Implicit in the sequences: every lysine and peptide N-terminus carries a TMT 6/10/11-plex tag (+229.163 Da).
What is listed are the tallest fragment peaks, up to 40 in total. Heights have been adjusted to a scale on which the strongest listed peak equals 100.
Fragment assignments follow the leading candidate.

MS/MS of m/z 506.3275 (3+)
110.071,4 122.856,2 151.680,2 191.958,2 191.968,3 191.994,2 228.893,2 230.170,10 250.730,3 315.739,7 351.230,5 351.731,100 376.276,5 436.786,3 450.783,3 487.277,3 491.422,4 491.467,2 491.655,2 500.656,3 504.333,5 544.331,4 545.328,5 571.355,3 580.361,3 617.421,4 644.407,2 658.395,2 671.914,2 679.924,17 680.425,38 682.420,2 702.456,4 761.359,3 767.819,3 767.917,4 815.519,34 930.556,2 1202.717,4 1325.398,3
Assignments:
* 376.276 = y1+ +K
* 504.333 = y2+ +Q
* 617.421 = y3+ +L
* 815.519 = y5+ +PT
* 930.556 = y6+ +D
* 702.456 = b2+ +KD
* 351.731 = b2++
* 450.783 = b4++ +PT
* 571.355 = b6++ +LQ
* 351.230 = y4-NH3++
* 500.656 = precursor-NH3+++
* 230.170 = cleaved tag
Best match: KDPTLQK 98%
PTMs: only the fixed ones
Elemental formula: C60[13C]12H124N13[15N]3O18
Monoisotopic mass: 1515.9593 Da
Precursor mass error: +0.9 ppm
Intensity explained: 57%
Bonds covered: 5 of 6
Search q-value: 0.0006
Neutral mass: 1515.961 Da

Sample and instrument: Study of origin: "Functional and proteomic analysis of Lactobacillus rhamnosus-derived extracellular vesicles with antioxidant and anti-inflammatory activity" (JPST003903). The material is from Lacticaseibacillus rhamnosus. The peptides result from digestion with trypsin. The method of fragmentation was HCD.